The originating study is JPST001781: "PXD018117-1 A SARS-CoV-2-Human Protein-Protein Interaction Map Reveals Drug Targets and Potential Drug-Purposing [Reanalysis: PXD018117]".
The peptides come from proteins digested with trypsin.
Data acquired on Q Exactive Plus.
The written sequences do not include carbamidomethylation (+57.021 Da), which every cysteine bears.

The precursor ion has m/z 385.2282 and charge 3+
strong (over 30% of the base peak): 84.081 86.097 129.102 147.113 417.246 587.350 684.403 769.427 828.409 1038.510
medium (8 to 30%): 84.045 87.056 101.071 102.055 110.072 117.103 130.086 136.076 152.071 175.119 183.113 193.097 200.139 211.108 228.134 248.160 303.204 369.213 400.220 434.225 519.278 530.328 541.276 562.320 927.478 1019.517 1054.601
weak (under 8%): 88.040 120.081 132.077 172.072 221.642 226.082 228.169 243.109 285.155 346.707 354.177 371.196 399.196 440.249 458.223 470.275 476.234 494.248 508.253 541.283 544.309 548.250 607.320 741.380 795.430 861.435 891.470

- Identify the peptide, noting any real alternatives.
  VKNQPGINGVK (99%)

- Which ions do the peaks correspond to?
  84.05  imm. Q-NH3
84.08  imm. K-NH3
86.10  imm. L/I
87.06  imm. N
101.07  imm. Q
129.10  y1-H2O
130.09  y1-NH3
147.11  y1
228.17  b2
285.16  internal GIN
303.20  y3
369.21  b7(2+)
400.22  y4-NH3
417.25  y4
470.28  b4
530.33  y5
587.35  y6
607.32  b6-NH3
684.40  y7
795.43  y8-NH3
891.47  b9-NH3
1054.60  y10